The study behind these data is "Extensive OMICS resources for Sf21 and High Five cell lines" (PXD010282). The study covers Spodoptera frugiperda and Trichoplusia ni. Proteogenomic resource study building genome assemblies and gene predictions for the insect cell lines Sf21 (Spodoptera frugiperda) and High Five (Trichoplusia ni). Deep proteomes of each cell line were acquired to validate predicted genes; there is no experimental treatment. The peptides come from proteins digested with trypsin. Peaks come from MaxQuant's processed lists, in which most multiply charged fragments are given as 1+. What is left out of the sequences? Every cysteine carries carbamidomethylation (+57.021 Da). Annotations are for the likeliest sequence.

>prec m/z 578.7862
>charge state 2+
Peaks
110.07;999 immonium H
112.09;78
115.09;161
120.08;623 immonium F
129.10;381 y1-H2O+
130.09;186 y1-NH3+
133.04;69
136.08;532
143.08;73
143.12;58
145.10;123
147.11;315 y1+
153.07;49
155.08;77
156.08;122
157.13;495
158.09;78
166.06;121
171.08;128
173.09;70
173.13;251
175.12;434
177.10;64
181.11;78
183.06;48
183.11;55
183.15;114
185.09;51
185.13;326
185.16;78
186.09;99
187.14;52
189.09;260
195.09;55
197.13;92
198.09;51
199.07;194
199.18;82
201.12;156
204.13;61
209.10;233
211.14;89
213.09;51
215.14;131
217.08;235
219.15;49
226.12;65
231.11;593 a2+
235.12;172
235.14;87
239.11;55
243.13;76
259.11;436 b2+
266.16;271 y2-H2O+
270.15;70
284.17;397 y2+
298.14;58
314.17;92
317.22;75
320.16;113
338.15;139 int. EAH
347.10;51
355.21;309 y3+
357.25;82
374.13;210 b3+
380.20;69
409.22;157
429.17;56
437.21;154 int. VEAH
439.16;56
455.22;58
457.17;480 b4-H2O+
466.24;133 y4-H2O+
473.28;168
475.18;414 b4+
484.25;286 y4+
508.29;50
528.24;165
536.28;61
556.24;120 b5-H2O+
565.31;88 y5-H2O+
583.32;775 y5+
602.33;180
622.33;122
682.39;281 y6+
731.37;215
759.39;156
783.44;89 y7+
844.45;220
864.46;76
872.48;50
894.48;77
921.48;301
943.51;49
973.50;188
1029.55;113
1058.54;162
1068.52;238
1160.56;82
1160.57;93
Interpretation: (pyro)-QFDTVVEAHK
Conf.: 99%
Mods: cyclisation to pyroglutamate on the N-terminus
Share of listed intensity explained: 44%
Bond coverage: 8 of 9
Residues whose order the peaks leave open: Q1-F2